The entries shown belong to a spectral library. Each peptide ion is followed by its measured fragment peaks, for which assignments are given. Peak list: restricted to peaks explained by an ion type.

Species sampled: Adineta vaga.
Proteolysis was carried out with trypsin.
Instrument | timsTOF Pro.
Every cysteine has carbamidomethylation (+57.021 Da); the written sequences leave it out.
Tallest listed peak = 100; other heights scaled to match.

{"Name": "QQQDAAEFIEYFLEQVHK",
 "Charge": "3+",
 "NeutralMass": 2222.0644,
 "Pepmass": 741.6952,
 "mz": [284.172,368.157,383.241,390.202,483.185,511.299,532.283,554.221,571.250,624.274,625.252,640.341,642.284,753.310,753.425,771.326,900.379,900.495,918.395,1013.467,1063.556,1142.509,1160.524,1174.588,1192.600,1305.574,1305.684,1452.751,1581.792,1652.832,1723.869,1838.898,1948.931,1966.957],
 "intensity": [12,12,11,14,29,20,18,22,16,15,23,56,20,57,81,74,52,100,57,26,73,18,24,22,81,11,33,21,20,24,17,28,18,17],
 "ann": ["y2","b3-NH3","y3","int(EFI)","b4-NH3","y4","y8²⁺","b5-NH3","b5","b6-H2O","b6-NH3","y5","b6","b7-H2O","y6","b7","b8-H2O","y7","b8","b9-H2O","y8","b10-H2O","b10","y9-H2O","y9","b11-H2O","y10","y11","y12","y13","y14","y15","y16-H2O","y16"]}
Confidence in the match: 99%

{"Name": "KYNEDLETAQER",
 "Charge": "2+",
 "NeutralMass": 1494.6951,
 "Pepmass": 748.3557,
 "mz": [604.306,633.253,650.281,733.349,846.431,961.455,1090.498,1204.546,1367.610,1495.706],
 "intensity": [3,1,2,2,4,4,2,3,2,100],
 "ann": ["y5","b5-NH3","b5","y6","y7","y8","y9","y10","y11","prec"]}
Confidence in the match: 99%

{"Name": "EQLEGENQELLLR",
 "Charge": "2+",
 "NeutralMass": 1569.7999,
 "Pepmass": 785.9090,
 "mz": [240.100,258.111,288.205,353.183,482.223,514.373,643.414,657.361,686.304,771.474,885.514,1014.560,1071.581,1200.624,1313.707,1423.754],
 "intensity": [15,13,16,25,10,28,29,25,10,16,55,21,100,65,26,9],
 "ann": ["b2-H2O","b2","y2","b3-H2O","b4-H2O","y4","y5","y11²⁺","b6","y6","y7","y8","y9","y10","y11","y12-H2O"]}
Confidence in the match: 99%